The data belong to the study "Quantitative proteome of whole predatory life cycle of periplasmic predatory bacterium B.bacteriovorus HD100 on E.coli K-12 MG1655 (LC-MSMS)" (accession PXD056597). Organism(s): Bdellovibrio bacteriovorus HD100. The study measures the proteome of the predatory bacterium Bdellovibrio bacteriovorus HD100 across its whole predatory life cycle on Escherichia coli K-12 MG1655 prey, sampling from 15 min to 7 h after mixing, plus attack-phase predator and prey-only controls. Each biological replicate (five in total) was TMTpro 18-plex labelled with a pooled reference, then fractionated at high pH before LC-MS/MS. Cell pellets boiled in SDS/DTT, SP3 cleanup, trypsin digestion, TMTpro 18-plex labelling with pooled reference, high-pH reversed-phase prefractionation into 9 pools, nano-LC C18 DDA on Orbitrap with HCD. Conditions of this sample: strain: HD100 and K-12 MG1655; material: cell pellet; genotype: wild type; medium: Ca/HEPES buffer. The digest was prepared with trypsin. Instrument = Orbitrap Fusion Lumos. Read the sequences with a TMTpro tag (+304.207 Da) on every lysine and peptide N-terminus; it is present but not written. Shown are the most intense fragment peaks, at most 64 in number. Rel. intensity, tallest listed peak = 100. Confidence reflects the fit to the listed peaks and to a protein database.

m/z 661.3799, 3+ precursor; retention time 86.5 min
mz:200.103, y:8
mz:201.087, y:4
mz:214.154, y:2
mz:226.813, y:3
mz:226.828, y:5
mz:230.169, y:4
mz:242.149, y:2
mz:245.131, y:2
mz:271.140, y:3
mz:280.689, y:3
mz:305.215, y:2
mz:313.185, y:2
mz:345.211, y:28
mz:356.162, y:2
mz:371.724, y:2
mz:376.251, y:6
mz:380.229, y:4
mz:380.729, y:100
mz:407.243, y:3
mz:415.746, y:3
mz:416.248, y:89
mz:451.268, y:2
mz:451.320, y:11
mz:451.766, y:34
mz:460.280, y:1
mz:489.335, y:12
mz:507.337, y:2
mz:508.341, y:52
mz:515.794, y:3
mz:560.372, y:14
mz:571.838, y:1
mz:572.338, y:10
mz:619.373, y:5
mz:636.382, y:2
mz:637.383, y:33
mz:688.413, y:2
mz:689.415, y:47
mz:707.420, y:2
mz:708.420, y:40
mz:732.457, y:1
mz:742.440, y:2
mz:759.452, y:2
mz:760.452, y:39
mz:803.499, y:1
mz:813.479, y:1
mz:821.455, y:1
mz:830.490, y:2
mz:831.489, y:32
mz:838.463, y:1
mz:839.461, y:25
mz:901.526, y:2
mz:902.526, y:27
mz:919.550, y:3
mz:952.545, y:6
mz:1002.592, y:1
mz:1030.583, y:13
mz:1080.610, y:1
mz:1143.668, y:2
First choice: AIAEAAAQLMAEGK
Match probability: 0.99
Mods: only the fixed ones; Calculated mass: 1981.1163 Da; Mass error: +0.8 ppm; Explained intensity: 56%; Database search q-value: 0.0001; Protein match: Pyruvate, phosphate dikinase (ppdK, Q6MNT6); Measured neutral mass: 1981.118 Da
Peak identities: AQ internal = 200.103, AE internal = 201.087, QL-CO internal = 214.154, QL internal = 242.149, LM internal = 245.131, AAQ internal = 271.140, whole tag = 305.215, AQL internal = 313.185, b1 = 376.251, y1 = 451.320, b2 = 489.335, y2 = 508.341, b3 = 560.372, y3-H2O = 619.373, y3 = 637.383, b4 = 689.415, y4 = 708.420, a5 = 732.457, b5-H2O = 742.440, b5 = 760.452, a6 = 803.499, b6-H2O = 813.479, y5-H2O = 821.455, b6 = 831.489, y5 = 839.461, b7 = 902.526, y6 = 952.545, a8 = 1002.592, b8 = 1030.583, y7 = 1080.610, b9 = 1143.668